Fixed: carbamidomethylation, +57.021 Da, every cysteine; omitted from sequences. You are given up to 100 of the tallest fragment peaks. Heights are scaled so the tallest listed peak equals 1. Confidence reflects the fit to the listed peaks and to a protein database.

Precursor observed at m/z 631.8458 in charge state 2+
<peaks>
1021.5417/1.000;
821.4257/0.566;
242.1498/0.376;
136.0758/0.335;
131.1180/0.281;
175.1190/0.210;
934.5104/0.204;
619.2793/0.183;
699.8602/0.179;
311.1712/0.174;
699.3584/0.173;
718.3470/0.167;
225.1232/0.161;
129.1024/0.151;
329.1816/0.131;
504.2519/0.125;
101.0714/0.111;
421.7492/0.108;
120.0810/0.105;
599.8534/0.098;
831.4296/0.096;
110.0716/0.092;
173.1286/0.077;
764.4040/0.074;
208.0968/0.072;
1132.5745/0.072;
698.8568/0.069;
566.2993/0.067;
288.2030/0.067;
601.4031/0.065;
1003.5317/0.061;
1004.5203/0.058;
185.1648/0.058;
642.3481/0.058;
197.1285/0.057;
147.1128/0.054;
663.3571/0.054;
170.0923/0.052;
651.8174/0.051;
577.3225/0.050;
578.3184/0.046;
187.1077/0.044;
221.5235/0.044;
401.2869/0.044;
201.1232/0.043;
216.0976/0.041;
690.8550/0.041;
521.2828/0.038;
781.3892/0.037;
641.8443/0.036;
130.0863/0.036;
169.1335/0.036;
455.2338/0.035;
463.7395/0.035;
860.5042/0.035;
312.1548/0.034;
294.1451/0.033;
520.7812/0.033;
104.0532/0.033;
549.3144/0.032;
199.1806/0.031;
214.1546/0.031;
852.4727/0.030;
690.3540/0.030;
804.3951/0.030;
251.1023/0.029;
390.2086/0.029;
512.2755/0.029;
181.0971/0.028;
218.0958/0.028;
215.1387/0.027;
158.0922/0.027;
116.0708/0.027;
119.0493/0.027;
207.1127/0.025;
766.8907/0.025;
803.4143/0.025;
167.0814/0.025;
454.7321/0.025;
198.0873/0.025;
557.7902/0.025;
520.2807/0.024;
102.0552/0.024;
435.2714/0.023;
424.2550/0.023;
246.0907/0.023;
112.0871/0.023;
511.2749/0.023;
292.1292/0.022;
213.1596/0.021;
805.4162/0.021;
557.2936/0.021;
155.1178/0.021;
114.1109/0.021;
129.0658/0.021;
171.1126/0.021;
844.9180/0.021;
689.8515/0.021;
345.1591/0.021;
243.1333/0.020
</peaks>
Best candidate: LQSIGTNNFLR, 99%
Elemental formula: C55H91N17O17; Calculated monoisotopic mass: 1261.6779 Da; Mass error: -0.7 ppm; Source protein: Mitochondrial proton/calcium exchanger protein (LETM1, O95202); Position in protein: 335-345; Taxon: Homo sapiens; Order not shown by the fragments: L1-Q2
Peak annotations: {"y1": 175.12, "y2": 288.20, "y3": 435.27, "y4": 549.31, "y5": 663.36, "y6": 764.40, "y7": 821.43, "y8": 934.51, "y9": 1021.54, "y9 2+": 511.27, "b2": 242.15, "b3": 329.18, "y1-NH3": 158.09, "y7-H2O": 803.41, "y7-NH3": 804.40, "y9-H2O": 1003.53, "y9-NH3": 1004.52, "y10-NH3": 1132.57, "y10-H2O 2+": 566.30, "b2-NH3": 225.12, "b3-H2O": 311.17, "b3-NH3": 312.15, "b4-H2O": 424.26, "a2": 214.15, "int. IG": 171.11, "int. SI-CO": 173.13, "int. QS-H2O": 198.09, "int. SI": 201.12, "int. QS": 216.10, "Q immonium": 101.07, "R-NH3 immonium": 112.09, "F immonium": 120.08}

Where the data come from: Species of origin: Homo sapiens. Sample details: material: kidney tissue; method: LC-MS/MS, Q Exactive HF. These are HCD spectra.